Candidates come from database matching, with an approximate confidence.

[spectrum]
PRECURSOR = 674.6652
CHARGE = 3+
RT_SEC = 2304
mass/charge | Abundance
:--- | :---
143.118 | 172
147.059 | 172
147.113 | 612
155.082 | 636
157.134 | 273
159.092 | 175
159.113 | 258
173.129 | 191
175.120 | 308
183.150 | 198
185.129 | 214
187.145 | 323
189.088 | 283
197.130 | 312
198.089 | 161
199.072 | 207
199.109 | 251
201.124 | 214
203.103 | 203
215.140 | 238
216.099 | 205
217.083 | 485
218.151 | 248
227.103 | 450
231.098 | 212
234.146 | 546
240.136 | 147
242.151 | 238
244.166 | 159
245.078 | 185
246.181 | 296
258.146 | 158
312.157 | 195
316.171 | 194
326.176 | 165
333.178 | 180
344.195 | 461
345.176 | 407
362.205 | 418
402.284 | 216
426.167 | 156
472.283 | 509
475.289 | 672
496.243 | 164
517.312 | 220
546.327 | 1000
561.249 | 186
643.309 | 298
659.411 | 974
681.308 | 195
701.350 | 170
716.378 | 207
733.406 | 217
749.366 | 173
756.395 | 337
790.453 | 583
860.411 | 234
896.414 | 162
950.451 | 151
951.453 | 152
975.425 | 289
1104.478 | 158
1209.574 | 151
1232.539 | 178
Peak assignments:
147.113 → y1
234.146 → y2
362.205 → y3
475.289 → y4
546.327 → y5
659.411 → y6
790.453 → y7
155.082 → b2
860.411 → b8
975.425 → b9
1104.478 → b10
1232.539 → b11
344.195 → y3-H2O
345.176 → y3-NH3
316.171 → int MLA
Putative peptide: GPMSMKEVDEQMLAIQSK
Match probability: 0.99
Modified residues: none | Molecular formula: C84H144N22O29S3 | Precursor error: +5.2 ppm | Intensity explained: 40% | Bonds covered: 11 of 17 | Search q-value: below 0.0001 | From protein: Tubulin beta-6 chain (TUBB6, Q9BUF5) | Location: 319-336 | Species: Homo sapiens | Precursor neutral mass: 2020.974 Da | Residues whose order the peaks leave open: G1-P2, M3-V8

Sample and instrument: Taxonomy: Homo sapiens. Protease for the digest: trypsin. Instrument and fragmentation method: Orbitrap Fusion, HCD.